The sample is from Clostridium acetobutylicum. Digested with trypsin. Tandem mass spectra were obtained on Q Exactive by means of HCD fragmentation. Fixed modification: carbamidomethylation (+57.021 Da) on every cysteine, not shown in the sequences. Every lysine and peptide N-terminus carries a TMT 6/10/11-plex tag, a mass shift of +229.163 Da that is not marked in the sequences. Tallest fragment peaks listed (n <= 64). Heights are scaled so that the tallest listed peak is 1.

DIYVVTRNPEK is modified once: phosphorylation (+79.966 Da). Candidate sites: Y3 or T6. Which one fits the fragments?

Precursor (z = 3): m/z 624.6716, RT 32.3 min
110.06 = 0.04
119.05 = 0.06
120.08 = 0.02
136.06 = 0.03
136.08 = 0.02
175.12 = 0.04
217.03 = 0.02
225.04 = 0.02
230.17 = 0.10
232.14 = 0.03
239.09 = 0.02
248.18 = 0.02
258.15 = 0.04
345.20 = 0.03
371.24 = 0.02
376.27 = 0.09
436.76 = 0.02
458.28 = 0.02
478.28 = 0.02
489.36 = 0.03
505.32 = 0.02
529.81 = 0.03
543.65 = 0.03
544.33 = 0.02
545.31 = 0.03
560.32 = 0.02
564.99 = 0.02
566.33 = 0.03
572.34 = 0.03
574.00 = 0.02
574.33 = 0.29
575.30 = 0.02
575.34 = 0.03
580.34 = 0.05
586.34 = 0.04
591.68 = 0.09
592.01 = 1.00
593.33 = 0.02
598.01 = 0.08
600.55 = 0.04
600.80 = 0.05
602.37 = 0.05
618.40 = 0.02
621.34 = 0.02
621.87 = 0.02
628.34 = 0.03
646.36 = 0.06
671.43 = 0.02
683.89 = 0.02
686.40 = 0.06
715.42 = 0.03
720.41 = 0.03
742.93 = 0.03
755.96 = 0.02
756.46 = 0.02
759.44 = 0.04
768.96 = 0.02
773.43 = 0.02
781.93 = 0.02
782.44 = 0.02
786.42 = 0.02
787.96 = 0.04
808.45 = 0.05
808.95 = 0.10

T6 carries the modification: DIYVVT[Phospho]RNPEK. Placement on T6 fits b3 at 621.34 and b4 at 720.41; placement on Y3 does not.

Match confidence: 0.99
Ions assigned: 136.08 is imm Y | 230.17 is intact tag | 345.20 is b1 | 376.27 is y1 | 436.76 is y5²⁺ | 458.28 is b2 | 478.28 is y6-H3PO4²⁺ | 505.32 is y2 | 529.81 is b7-H3PO4²⁺ | 592.01 is parent-H3PO4³⁺ | 602.37 is y3 | 621.34 is b3 | 715.42 is y10-H3PO4²⁺ | 720.41 is b4